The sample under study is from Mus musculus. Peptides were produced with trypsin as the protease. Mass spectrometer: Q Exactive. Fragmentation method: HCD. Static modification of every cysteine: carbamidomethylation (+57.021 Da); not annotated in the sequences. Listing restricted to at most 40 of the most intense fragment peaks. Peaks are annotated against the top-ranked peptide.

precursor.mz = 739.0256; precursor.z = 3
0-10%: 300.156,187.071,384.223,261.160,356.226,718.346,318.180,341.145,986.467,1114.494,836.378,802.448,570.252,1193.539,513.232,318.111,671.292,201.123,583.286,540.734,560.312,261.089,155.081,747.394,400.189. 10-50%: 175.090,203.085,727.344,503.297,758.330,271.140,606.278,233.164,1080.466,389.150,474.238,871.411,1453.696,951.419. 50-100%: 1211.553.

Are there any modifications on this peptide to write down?
Yes - a diglycine remnant of ubiquitin on K8.

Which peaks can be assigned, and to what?
513.232 -> y4, 570.252 -> y5, 671.292 -> y6, 758.330 -> y7, 871.411 -> y8, 1114.494 -> y11, 1211.553 -> y12, 606.278 -> y12^2, 1453.696 -> y13, 727.344 -> y13^2, 203.085 -> b2, 389.150 -> b4, 1193.539 -> y12-H2O, 718.346 -> y13-H2O^2, 175.090 -> a2, 155.081 -> internal-PG, 187.071 -> internal-EG, 201.123 -> internal-LS, 233.164 -> internal-IF-CO, 261.089 -> internal-ME, 261.160 -> internal-IF, 300.156 -> internal-EGI, 318.111 -> internal-MEG, 318.180 -> internal-GIF, 341.145 -> internal-PGAD, 356.226 -> internal-IK(gg), 503.297 -> internal-FIK(gg)

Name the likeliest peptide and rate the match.
- AMEGIFIK(gg)PGADLSTGHDEL | 0.99